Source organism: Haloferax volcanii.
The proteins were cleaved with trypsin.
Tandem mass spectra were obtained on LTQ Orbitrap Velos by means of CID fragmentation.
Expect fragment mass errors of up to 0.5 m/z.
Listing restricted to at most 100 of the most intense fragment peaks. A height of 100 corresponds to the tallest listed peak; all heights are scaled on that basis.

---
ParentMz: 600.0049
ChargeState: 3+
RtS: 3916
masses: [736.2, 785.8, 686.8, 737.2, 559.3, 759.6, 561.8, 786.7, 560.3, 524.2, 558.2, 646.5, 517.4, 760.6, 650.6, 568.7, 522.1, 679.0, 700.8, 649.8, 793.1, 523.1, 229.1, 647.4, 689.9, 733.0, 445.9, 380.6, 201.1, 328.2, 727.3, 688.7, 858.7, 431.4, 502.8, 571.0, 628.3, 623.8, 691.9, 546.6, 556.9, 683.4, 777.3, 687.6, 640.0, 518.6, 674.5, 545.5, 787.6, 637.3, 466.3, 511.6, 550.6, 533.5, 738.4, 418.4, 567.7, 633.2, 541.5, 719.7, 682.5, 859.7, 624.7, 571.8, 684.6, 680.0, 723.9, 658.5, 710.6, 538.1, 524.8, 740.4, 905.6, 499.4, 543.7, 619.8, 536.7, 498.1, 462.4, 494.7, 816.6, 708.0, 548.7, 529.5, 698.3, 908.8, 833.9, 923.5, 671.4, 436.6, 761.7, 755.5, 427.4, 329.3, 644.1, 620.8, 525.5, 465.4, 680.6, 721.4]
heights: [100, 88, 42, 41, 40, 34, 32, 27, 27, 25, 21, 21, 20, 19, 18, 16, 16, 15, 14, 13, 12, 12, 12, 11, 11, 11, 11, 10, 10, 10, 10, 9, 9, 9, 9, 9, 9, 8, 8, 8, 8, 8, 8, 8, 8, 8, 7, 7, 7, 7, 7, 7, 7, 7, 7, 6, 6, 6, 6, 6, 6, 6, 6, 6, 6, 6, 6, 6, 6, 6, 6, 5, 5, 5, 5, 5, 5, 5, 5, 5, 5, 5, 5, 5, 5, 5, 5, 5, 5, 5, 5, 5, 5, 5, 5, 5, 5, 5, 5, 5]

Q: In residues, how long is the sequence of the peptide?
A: Residue count: 16.

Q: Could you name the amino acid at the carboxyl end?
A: That is arginine (R).

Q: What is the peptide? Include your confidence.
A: DLVVVRPEMTVKNAAR
Match confidence: 0.99

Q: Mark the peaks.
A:
a2+: 201.1
b2+: 229.1
b3+: 328.2
y4+: 431.4
y8++ or b8-H2O++: 445.9
y14+++: 524.2
y5+: 559.3
y15+++ or b10-H2O++: 561.8
b10++: 571.0
y6+: 658.5
b6+: 682.5
y12++: 686.8
y13++: 736.2
y7+: 759.6
y7+ iso1: 760.6
y14++: 785.8

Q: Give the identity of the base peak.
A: mz=736.2; ion=y13++; description=the last 13 residues (VVRPEMTVKNAAR), charge 2+

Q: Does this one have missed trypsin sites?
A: 1, on the C-terminal side of K12.

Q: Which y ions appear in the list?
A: y4, y5, y6, y7, y12, y13 and y14.

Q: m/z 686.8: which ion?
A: m/z: 686.8 | Ion: y12++ | Description: the last 12 residues (VRPEMTVKNAAR), charge 2+